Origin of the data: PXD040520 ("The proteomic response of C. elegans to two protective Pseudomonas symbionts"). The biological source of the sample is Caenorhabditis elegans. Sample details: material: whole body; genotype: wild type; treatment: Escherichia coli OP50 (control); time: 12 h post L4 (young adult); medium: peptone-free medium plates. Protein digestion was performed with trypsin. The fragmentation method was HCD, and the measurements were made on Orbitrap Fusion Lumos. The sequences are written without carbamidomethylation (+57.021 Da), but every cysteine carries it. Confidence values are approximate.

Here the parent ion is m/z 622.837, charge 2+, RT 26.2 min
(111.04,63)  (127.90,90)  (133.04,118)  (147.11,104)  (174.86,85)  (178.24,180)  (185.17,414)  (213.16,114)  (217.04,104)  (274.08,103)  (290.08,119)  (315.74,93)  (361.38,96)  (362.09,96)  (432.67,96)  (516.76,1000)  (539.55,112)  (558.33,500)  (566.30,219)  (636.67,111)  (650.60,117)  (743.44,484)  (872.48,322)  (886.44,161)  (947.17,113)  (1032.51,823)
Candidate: LVCEGKPASGVK - 99%
Modifications: only the fixed ones
Monoisotopic mass: 1243.6595 Da
Bond coverage: 6 of 11
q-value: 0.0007
Protein match: Transthyretin-like protein 2 (ttr-2, P34500)
Protein positions: 33-44
Species: Caenorhabditis elegans
Precursor neutral mass: 1243.659 Da
Interpreted peaks: 147.11 y(1), 558.33 y(6), 743.44 y(8), 872.48 y(9), 1032.51 y(10), 516.76 y(10)++, 566.30 y(11)++, 213.16 b(2), 185.17 a(2), 290.08 internal CE, 133.04 Imm-C(cam)